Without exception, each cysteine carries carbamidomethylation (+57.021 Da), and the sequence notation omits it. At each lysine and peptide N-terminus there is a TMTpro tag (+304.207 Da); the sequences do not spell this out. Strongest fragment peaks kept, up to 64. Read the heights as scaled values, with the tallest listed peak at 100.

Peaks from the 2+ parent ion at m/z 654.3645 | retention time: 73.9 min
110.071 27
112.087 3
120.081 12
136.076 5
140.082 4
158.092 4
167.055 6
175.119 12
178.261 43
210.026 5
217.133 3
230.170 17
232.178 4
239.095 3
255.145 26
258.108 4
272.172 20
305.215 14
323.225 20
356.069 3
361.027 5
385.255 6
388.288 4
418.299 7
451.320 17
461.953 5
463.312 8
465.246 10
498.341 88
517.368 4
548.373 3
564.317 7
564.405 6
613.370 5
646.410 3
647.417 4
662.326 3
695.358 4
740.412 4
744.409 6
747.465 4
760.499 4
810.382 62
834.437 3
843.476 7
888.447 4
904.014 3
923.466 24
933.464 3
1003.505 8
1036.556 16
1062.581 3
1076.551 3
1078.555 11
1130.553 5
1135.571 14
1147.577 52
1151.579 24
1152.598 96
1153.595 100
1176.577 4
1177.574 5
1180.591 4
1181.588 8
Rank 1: CVMDLLPR [confident, 99%]
Mods: only the fixed ones; Chemical formula: C50[13C]7H99N13[15N]2O15S2; Error: +6.3 ppm; Explained intensity: 35%; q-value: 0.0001; Taxon: Mus musculus; Residues whose order the peaks leave open: none
Interpreted peaks: 112.087 (imm(R-NH3)), 158.092 (y1-NH3), 175.119 (y1), 255.145 (y2-NH3), 272.172 (y2), 305.215 (cleaved tag), 385.255 (y3), 465.246 (b1), 498.341 (y4), 564.317 (b2), 613.370 (y5), 695.358 (b3), 744.409 (y6), 810.382 (b4), 843.476 (y7), 923.466 (b5), 1036.556 (b6)

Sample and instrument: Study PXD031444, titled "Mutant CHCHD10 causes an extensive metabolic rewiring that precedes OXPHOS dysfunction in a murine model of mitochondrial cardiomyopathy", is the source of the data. The sample originates from Mus musculus. Heart tissue was minced, homogenized and lysed in 9 M urea, 50 mM Tris pH 8 with phosphatase and protease inhibitors. LC-MS/MS was run on an Orbitrap Fusion Lumos. Sample conditions: material: heart. Digest: trypsin. The spectra come from Orbitrap Fusion Lumos, and fragmentation was by HCD.